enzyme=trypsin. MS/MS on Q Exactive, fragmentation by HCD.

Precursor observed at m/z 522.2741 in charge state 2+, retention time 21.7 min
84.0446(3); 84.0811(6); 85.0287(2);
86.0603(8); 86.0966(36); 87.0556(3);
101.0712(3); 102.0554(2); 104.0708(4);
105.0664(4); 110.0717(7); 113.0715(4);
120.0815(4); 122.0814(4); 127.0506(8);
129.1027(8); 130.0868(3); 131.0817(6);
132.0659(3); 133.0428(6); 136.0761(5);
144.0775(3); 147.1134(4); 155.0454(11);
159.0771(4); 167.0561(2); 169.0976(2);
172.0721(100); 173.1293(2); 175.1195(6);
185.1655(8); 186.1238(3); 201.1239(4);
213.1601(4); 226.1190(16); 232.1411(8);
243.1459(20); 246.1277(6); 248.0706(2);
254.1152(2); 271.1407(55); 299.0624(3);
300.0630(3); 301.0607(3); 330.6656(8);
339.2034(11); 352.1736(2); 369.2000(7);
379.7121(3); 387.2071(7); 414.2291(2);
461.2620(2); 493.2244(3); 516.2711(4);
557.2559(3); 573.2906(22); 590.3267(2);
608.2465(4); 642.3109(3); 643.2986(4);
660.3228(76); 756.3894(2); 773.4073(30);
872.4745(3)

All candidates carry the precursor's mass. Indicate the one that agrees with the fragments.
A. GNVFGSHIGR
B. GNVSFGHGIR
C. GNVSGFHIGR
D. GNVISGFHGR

(D)
Totals of matched b and y ions: 7 for A, 6 for B, 7 for C and 12 for D.

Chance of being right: 99%
Matched peaks:
86.0966 → Imm-L/I
87.0556 → Imm-N
110.0717 → Imm-H
120.0815 → Imm-F
144.0775 → a2
155.0454 → b2-NH3
172.0721 → b2
173.1293 → int IS-CO
175.1195 → y1
185.1655 → int VI-CO
201.1239 → int IS
213.1601 → int VI
232.1411 → y2
243.1459 → a3
254.1152 → b3-NH3
271.1407 → b3
330.6656 → y6^2+
352.1736 → y3-NH3
369.2000 → y3
387.2071 → y7^2+
516.2711 → y4
573.2906 → y5
642.3109 → y6-H2O
643.2986 → y6-NH3
660.3228 → y6
773.4073 → y7
872.4745 → y8